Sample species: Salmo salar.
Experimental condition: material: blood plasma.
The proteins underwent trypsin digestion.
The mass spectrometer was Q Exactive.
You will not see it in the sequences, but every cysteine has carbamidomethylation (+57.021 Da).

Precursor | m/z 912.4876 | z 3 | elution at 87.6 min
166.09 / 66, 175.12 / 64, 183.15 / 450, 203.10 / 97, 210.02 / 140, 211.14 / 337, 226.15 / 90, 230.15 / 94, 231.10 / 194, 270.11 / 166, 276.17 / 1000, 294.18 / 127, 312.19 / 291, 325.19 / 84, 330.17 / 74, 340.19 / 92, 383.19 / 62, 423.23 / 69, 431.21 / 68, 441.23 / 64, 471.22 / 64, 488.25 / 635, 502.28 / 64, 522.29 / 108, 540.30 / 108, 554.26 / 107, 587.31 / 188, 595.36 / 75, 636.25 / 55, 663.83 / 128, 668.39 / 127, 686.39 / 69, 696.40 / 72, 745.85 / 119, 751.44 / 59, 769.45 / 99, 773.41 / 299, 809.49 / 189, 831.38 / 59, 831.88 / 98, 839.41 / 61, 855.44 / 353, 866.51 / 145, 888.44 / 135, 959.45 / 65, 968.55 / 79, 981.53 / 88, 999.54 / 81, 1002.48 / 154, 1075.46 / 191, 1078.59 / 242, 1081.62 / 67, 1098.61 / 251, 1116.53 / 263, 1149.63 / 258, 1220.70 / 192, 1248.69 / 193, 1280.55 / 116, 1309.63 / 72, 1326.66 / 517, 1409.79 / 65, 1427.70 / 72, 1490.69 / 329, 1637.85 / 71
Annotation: 175.12 = y1 +R, 276.17 = y2 +T, 488.25 = y4 +PD, 587.31 = y5 +V, 686.39 = y6 +V, 773.41 = y7 +S, 888.44 = y8 +D, 1002.48 = y9 +N, 1116.53 = y10 +N, 1326.66 = y12 +PI, 663.83 = y12 2+, 1427.70 = y13 +T, 1637.85 = y15 +PL, 231.10 = b2 +TE, 330.17 = b3 +V, 431.21 = b4 +T, 769.45 = b7 +KPL, 999.54 = b9 +ET, 1098.61 = b10 +V, 1409.79 = b13 +PLT, 471.22 = y4-NH3, 1309.63 = y12-NH3, 751.44 = b7-H2O, 441.23 = b8-NH3 2+, 981.53 = b9-H2O, 203.10 = a2, 183.15 = internal PL-CO, 211.14 = internal PL, 226.15 = internal KP, 230.15 = internal TK, 294.18 = internal PLT-H2O, 312.19 = internal PLT, 325.19 = internal PIN, 340.19 = internal PLE, 540.30 = internal PLETV, 554.26 = internal PINND
Leading candidate: TEVTKPLETVPLTPINNDSVVPDTR
Estimated confidence: 99%
Not ruled out: nothing close
PTMs: none | Chemical formula: C119H199N31O42 | Calculated mass: 2734.4389 Da | Explained intensity: 64% | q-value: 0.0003 | Protein match: Angiotensinogen (ANGT, B5X4A7) | Taxon: Salmo salar | Observed mass: 2734.441 Da | Order taken from the database: T1-E2, K5-L7, E8-T9, P11-L12, P14-I15, P22-D23